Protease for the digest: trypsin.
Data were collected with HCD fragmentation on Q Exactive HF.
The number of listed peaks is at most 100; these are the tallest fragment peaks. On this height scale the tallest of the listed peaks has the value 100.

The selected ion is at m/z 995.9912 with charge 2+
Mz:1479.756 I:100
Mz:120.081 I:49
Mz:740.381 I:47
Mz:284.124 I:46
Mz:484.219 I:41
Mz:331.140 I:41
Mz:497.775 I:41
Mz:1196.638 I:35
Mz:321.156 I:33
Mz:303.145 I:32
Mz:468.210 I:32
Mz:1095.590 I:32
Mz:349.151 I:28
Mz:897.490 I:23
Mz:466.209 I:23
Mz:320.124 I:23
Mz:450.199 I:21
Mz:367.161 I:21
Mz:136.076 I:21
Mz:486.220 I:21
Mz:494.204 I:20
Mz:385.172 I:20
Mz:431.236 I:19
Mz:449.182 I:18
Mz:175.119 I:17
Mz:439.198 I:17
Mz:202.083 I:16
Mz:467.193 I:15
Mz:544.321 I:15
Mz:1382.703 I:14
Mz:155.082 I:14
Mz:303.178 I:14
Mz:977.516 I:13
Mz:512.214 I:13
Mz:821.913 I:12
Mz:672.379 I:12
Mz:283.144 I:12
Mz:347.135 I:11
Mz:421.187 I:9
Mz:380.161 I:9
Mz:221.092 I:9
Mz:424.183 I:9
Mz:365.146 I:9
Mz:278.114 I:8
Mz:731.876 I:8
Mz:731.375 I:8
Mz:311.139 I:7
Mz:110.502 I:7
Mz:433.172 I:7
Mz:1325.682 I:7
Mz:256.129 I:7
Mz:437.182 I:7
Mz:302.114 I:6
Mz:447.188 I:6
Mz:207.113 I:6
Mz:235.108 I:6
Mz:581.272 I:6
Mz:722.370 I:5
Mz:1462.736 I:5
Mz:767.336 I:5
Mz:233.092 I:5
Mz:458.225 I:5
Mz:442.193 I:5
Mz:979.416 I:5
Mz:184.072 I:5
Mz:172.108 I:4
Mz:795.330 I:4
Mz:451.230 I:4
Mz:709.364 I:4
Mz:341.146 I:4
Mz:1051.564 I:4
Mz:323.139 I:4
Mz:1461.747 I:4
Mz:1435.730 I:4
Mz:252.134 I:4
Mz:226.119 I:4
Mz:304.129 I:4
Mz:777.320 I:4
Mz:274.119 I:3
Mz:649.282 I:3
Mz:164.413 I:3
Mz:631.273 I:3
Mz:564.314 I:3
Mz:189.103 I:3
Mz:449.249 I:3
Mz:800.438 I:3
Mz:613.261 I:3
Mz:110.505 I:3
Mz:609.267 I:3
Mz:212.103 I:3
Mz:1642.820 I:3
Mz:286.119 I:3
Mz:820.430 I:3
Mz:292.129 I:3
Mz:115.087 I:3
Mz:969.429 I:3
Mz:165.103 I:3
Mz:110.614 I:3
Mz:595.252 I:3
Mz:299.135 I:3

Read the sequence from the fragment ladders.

From precursor m/z 995.9912 and charge 2+, the neutral mass comes to 1989.968 Da.

Starting from water plus a proton (19.018), the y series reads from the C-terminus:
y1 175.119: +156.101 = R
y2 303.178: +128.059 = Q
y3 431.236: +128.058 = Q
y4 544.321: +113.085 = L/I
y5 672.379: +128.058 = Q
y6 800.438: +128.059 = Q
y7 897.490: +97.052 = P
y9 1095.590: +198.100 = a gap consistent with P + T
y10 1196.638: +101.048 = T
y11 1325.682: +129.044 = E
y12 1382.703: +57.021 = G
y13 1479.756: +97.053 = P
y14 1642.820: +163.064 = Y
The gap from the last y ion to the whole peptide (MH+) is 348.16, which corresponds to unidentified residues

b ladder, starting at 1.007 for a proton, read from the N-terminus:
b ion 202.083: +201.076 = a gap consistent with N + S
b ion 349.151: +147.068 = F
b ion 512.214: +163.063 = Y
b ion 609.267: +97.053 = P
b ion 795.330: +186.063 = a gap consistent with W, or A + D, or E + G

Putting the steps together: [201.076]FYPGET[198.100]PQQLQQR. This is not a full sequence. Read L as L or I.

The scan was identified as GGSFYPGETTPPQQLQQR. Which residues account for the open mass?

Gap 201.076 -> GGS (201.075)
Gap 198.100 -> TP (198.100)
The whole peptide comes to 1989.954 Da, against 1989.968 measured.

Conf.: 0.99
Peak identities: 120.081 is F immonium, 136.076 is Y immonium, 155.082 is internal PG, 175.119 is y(1), 184.072 is b(3)-H2O, 202.083 is b(3), 207.113 is internal SF-CO, 226.119 is internal PQ, 235.108 is internal SF, 274.119 is internal GSF-H2O, 283.144 is internal FY-CO, 284.124 is internal PGE, 292.129 is internal GSF, 303.178 is y(2), 311.139 is internal FY, 321.156 is a(4), 331.140 is b(4)-H2O, 349.151 is b(4), 385.172 is internal PGET, 431.236 is y(3), 447.188 is internal YPGE, 451.230 is internal PPQQ, 484.219 is a(5), 486.220 is internal PGETT, 494.204 is b(5)-H2O, 512.214 is b(5), 544.321 is y(4), 564.314 is internal PPQQL, 581.272 is a(6), 609.267 is b(6), 672.379 is y(5), 731.375 is y(13)-H2O^2+, 731.876 is y(13)-H2O^2+ isotope, 740.381 is y(13)^2+, 767.336 is a(8), 777.320 is b(8)-H2O, 795.330 is b(8), 800.438 is y(6), 821.913 is y(14)^2+, 897.490 is y(7), 977.516 is y(8)-NH3, 979.416 is b(10)-H2O, 1095.590 is y(9), 1196.638 is y(10), 1325.682 is y(11), 1382.703 is y(12), 1461.747 is y(13)-H2O, 1462.736 is y(13)-NH3, 1479.756 is y(13), 1642.820 is y(14)